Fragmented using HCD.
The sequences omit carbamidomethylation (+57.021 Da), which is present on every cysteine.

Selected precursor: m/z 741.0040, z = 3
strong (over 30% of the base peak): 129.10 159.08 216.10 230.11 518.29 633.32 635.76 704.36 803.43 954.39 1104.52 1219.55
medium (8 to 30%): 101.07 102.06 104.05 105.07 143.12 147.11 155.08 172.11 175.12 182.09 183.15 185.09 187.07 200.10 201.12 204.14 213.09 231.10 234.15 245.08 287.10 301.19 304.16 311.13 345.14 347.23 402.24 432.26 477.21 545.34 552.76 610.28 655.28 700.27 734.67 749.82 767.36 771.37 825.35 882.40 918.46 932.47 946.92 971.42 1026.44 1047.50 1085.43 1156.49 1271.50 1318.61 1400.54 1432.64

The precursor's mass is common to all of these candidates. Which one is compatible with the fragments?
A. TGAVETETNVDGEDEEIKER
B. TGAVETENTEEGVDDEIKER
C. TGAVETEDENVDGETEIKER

Candidate A. Ion matches (b and y): 18 for A, 10 for B and 9 for C.

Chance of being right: 0.90
Peak assignments:
- y1 +R, 175.12
- y2 +E, 304.16
- y3 +K, 432.26
- y4 +I, 545.34
- y6 +EE, 803.43
- y7 +D, 918.46
- y8 +E, 1047.50
- y9 +G, 1104.52
- y9^2, 552.76
- y10 +D, 1219.55
- y10^2, 610.28
- y11 +V, 1318.61
- y12 +N, 1432.64
- y13^2 +T, 767.36
- y15^2 +TE, 882.40
- y16^2 +E, 946.92
- b2 +TG, 159.08
- b3 +A, 230.11
- int. ETN, 345.14
- Imm-E, 102.06